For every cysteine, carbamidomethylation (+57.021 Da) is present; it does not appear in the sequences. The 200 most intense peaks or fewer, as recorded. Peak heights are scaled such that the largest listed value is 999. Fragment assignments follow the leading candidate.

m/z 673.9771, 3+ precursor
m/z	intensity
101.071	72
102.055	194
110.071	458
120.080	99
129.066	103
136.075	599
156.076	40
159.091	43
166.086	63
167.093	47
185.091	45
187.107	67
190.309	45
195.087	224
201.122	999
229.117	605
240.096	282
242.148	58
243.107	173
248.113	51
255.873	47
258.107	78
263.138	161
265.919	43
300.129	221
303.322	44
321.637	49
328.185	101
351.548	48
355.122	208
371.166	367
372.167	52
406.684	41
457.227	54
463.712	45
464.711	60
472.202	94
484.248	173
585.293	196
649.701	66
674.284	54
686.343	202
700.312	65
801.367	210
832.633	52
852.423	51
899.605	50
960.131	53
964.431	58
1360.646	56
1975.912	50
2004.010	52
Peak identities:
* 243.107 = y2
* 300.129 = y3
* 371.166 = y4
* 484.248 = y5
* 686.343 = y7
* 801.367 = y8
* 964.431 = y9
* 229.117 = b2
* 328.185 = b3
* 457.227 = b4
* 700.312 = b6
* 201.122 = a2
* 129.066 = internal AG
* 167.093 = internal GH-28
* 195.087 = internal GH
* 240.096 = internal EQ-18
* 242.148 = internal IAG
* 258.107 = internal EQ
* 472.202 = internal VEQD
* 101.071 = Q immonium
* 102.055 = E immonium
* 110.071 = H immonium
* 136.075 = Y immonium
* 372.167 = y4 isotope
Sequence: DLVEQDVEQYDTTIAGHS
How sure: almost certain
Calculated monoisotopic mass: 2018.9069 Da
Backbone bonds with an ion: 11 of 17
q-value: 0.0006
Precursor neutral mass: 2018.909 Da
Termini: one end was not made by the enzyme
Order not shown by the fragments: D1-L2, Q5-D6, V7-Q9, H17-S18

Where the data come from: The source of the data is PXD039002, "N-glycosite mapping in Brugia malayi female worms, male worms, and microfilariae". Organism: Brugia malayi. The sample: material: whole worms; time: adult female; treatment: PNGase F deglycosylation in 18O water; extract: total tryptic peptides (no enrichment). Protease for the digest: trypsin. Fragmentation: HCD; instrument: Q Exactive.